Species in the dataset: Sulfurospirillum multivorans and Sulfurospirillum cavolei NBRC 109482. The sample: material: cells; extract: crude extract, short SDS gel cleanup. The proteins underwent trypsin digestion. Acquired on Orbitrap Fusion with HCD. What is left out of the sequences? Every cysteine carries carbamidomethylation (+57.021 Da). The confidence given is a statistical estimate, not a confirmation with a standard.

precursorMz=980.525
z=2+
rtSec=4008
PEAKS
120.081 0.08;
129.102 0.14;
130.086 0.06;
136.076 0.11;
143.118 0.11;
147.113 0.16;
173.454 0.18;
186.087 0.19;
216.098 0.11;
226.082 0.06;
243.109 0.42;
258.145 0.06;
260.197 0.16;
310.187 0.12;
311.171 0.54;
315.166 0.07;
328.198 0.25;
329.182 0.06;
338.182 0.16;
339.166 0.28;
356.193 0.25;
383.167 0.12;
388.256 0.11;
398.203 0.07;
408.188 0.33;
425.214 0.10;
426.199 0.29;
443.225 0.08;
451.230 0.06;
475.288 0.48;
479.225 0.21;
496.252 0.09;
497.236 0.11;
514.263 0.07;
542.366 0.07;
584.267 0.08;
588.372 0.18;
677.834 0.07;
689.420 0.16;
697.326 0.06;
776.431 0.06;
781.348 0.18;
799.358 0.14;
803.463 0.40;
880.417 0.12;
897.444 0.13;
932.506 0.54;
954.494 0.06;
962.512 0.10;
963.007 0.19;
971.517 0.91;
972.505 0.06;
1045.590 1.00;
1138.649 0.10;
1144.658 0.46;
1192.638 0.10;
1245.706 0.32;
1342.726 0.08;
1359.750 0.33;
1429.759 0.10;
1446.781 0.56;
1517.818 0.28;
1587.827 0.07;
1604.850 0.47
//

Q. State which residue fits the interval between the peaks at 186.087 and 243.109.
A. With a residue mass of 57.021, glycine (G) matches the gap of 57.022.

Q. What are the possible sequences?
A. QGGISASNTVLENTLSQLK
ID confidence: 0.99

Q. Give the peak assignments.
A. 147.113: y1; 260.197: y2; 388.256: y3; 475.288: y4; 588.372: y5; 689.420: y6; 803.463: y7; 932.506: y8; 1045.590: y9; 1144.658: y10; 1245.706: y11; 1359.750: y12; 1446.781: y13; 1517.818: y14; 1604.850: y15; 186.087: b2; 243.109: b3; 356.193: b4; 443.225: b5; 514.263: b6; 129.102: y1-H2O; 130.086: y1-NH3; 1342.726: y12-NH3; 1429.759: y13-NH3; 1587.827: y15-NH3; 226.082: b3-NH3; 338.182: b4-H2O; 339.166: b4-NH3; 425.214: b5-H2O; 426.199: b5-NH3; 496.252: b6-H2O; 497.236: b6-NH3; 584.267: b7-NH3; 697.326: b8-H2O; 799.358: b9-NH3; 897.444: b10-H2O; 328.198: a4; 971.517: prec-H2O²⁺; 216.098: internal NT; 258.145: internal GIS; 311.171: internal NTL-H2O; 315.166: internal NTV; 329.182: internal NTL

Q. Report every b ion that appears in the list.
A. b2, b3, b4, b5 and b6.

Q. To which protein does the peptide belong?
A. Signal-transduction sensor protein (SMUL_0506, A0AA86AJE3, Sulfurospirillum multivorans), residues 139 to 157.